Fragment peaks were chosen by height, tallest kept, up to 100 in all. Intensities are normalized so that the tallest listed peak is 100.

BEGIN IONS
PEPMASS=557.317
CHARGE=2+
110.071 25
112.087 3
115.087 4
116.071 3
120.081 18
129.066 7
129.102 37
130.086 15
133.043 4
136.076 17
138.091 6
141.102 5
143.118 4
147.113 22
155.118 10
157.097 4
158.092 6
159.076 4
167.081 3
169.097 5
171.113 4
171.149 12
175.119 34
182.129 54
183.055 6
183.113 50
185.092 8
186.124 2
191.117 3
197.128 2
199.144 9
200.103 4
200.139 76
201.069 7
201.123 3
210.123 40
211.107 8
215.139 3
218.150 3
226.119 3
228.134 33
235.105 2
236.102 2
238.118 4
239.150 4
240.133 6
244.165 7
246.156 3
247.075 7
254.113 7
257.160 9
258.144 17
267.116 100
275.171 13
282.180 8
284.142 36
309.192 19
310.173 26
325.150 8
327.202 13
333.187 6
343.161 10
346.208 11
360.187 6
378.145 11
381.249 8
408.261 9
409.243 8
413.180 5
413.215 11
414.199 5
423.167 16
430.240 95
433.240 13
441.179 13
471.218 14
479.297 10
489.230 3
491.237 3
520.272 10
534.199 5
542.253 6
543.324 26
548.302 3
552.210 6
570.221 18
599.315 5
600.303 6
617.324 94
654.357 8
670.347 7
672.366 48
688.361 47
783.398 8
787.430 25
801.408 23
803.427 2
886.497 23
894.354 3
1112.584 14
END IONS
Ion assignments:
ion	m/z
y1 +K	147.113
y2 +Q	275.171
y3 +A	346.208
y4 +S	433.240
y5 +S	520.272
y6 +P	617.324
y7 +A	688.361
y8 +V	787.430
y9 +V	886.497
b2 +QV	228.134
b3 +V	327.202
y1-H2O	129.102
y1-NH3	130.086
y2-H2O	257.160
y2-NH3	258.144
y6-H2O	599.315
y6-NH3	600.303
y7-H2O	670.347
b2-H2O	210.123
b2-NH3	211.107
b3-H2O	309.192
b3-NH3	310.173
b4-H2O	408.261
b4-NH3	409.243
b5-H2O	479.297
a2	200.139
internal-APSS	343.161
internal-PSSAQ	471.218
Proposed peptides:
  QVVVAPSSAQK 0.99
PTMs: none; Elemental formula: C48H84N14O16; Theoretical neutral mass: 1112.6190 Da; Explained intensity: 41%; Order not shown by the fragments: Q1-V2

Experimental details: The study's record names Spodoptera frugiperda and Trichoplusia ni. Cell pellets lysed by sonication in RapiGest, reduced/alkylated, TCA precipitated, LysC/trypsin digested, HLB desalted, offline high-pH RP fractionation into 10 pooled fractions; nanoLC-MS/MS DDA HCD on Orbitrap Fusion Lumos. Conditions of this sample: strain: Sf21; material: cells; extract: tryptic peptides, high pH reversed-phase prefractionated; method: MaxQuant Andromeda peak list, HCD FTMS. The proteins underwent trypsin digestion. Peaks come from MaxQuant's processed lists, in which most multiply charged fragments are given as 1+.